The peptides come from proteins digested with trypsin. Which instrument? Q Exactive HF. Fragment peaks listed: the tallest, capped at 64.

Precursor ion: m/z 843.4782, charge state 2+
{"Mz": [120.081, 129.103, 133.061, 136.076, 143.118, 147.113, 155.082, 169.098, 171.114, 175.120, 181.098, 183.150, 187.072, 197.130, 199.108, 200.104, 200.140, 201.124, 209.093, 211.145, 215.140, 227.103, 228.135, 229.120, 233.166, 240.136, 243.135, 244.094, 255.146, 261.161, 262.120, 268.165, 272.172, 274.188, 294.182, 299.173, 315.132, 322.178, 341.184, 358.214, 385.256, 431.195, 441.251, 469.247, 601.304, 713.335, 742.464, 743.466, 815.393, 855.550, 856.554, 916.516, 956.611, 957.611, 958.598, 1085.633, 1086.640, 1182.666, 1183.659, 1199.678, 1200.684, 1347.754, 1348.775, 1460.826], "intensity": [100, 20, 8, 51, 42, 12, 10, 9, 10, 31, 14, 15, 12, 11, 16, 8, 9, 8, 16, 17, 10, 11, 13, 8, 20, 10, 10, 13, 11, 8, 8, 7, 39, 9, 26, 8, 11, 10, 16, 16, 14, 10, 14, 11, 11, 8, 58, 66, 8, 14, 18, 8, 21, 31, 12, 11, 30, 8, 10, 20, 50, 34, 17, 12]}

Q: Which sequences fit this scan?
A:
1) EPLFNETLPFLLPR | 0.99

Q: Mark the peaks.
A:
imm. F	120.08
y1	175.12
a2	199.11
b2-H2O	209.09
b2	227.10
y2-NH3	255.15
y2	272.17
b3-H2O	322.18
int(PLF)	358.21
y3	385.26
b4-H2O	469.25
b5	601.30
y6	742.46
y7	855.55
y8	956.61
y9	1085.63
y10-NH3	1182.67
y10-NH3 isotope	1183.66
y10	1199.68

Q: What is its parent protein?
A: glutathione transferase (GSTs8, V9Q487, Locusta migratoria), residues 120 to 133.

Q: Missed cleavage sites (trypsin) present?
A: Zero missed sites.